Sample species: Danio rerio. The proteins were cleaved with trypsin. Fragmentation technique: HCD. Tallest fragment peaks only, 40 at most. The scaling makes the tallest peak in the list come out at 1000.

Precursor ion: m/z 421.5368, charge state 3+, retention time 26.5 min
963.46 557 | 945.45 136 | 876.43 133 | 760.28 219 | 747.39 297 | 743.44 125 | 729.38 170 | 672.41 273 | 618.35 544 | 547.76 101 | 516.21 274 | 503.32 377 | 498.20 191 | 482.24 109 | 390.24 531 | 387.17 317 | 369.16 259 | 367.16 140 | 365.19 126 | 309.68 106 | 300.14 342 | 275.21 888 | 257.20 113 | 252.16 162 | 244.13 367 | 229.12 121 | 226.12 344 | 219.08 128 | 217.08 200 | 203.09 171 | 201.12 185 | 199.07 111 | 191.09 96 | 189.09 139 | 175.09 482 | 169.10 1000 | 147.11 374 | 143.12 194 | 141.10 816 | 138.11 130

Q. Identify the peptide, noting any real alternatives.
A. PAMSEEDLDKK, probability 0.99

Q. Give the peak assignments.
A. 138.11 is y2++, 141.10 is a2, 147.11 is y1, 169.10 is b2, 175.09 is internal AM-CO, 189.09 is internal SE-CO, 191.09 is internal MS-CO, 199.07 is internal SE-H2O, 201.12 is internal DL-CO, 203.09 is internal AM, 217.08 is internal SE, 219.08 is internal MS, 229.12 is internal DL, 244.13 is internal DK, 252.16 is y4++, 257.20 is y2-H2O, 275.21 is y2, 300.14 is b3, 309.68 is y5++, 365.19 is y6-H2O++, 369.16 is b4-H2O, 387.17 is b4, 390.24 is y3, 482.24 is y8++, 498.20 is b5-H2O, 503.32 is y4, 516.21 is b5, 547.76 is y9++, 618.35 is y5, 729.38 is y6-H2O, 747.39 is y6, 760.28 is b7, 876.43 is y7, 945.45 is y8-H2O, 963.46 is y8

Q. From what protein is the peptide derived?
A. Eukaryotic translation initiation factor 4 gamma 1a isoform X1 (eif4g1a, A0A8M3B020), residues 1276 to 1286.

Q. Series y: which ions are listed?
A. y1, y2, y3, y4, y5, y6, y7, y8 and y9.

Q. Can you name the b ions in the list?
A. b2, b3, b4, b5 and b7.